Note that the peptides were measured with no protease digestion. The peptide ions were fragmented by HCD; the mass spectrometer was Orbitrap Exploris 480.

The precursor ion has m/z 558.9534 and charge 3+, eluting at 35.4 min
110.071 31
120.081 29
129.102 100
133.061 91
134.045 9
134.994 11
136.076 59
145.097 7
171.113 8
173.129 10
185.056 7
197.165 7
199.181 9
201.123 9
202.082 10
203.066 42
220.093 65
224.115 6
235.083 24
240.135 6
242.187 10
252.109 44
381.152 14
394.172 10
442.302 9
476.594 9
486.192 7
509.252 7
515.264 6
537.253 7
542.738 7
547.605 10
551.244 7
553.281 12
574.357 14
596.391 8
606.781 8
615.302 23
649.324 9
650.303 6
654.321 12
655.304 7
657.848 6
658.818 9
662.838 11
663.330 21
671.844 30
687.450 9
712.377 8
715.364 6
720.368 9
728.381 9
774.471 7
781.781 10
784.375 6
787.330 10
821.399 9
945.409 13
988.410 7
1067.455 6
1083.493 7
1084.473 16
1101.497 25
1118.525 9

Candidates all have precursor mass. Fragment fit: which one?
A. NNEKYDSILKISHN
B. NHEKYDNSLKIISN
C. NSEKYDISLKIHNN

NHEKYDNSLKIISN, candidate B. Looking at matched b and y ions, we get 1 for A, 17 for B and 2 for C.

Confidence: secure
Fragment assignments: imm H at 110.071; y1 at 133.061; imm Y at 136.076; int. SL-CO at 173.129; int. SL at 201.123; y2-H2O at 202.082; y2-NH3 at 203.066; y2 at 220.093; a2 at 224.115; b2-NH3 at 235.083; int. LK at 242.187; b2 at 252.109; b3 at 381.152; b6 2+ at 394.172; int. SLKI at 442.302; b8-NH3 2+ at 486.192; b4 at 509.252; b9-NH3 2+ at 542.738; b9 2+ at 551.244; prec-NH3 3+ at 553.281; y5 at 574.357; b10-NH3 2+ at 606.781; b10 2+ at 615.302; b11-H2O 2+ at 662.838; b11-NH3 2+ at 663.330; b11 2+ at 671.844; y6 at 687.450; y12 2+ at 712.377; b12 2+ at 728.381; y7 at 774.471; b6 at 787.330; b8 at 988.410; b9-H2O at 1083.493; b9-NH3 at 1084.473; b9 at 1101.497